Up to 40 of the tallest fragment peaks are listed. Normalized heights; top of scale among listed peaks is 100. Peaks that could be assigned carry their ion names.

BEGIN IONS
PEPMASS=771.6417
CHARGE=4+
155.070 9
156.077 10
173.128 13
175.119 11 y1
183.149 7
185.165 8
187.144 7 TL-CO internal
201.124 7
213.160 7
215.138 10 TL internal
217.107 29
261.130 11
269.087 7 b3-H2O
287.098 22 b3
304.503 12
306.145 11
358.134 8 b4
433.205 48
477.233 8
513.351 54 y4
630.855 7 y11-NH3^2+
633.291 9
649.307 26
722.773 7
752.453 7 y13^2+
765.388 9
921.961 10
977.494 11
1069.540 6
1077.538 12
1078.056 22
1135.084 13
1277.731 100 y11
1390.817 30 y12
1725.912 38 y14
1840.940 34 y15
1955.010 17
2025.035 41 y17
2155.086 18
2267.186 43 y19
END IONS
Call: DGNASGTTLLEALDC(cys)ILPPTRPTDKPLR
Est. probability: 40%
Observed mass: 3082.538 Da

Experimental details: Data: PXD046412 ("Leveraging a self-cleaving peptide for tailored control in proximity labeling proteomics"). Sample: Homo sapiens. The study tests a T2A self-cleaving peptide and a non-cleavable mutant as matched controls for TurboID proximity labeling, so that the protein of interest is present in both experimental and control setups. It is applied to find interactors of the glucocorticoid receptor and the SARS-CoV-2 nucleocapsid and NSP7 proteins in doxycycline-inducible human cells. Sample conditions: material: cells; extract: streptavidin pull-down of biotinylated proteins. Cleavage enzyme: trypsin. Instrument for these spectra: Q Exactive HF. Where isotope peaks gave a fragment's charge, it was converted to its singly charged m/z.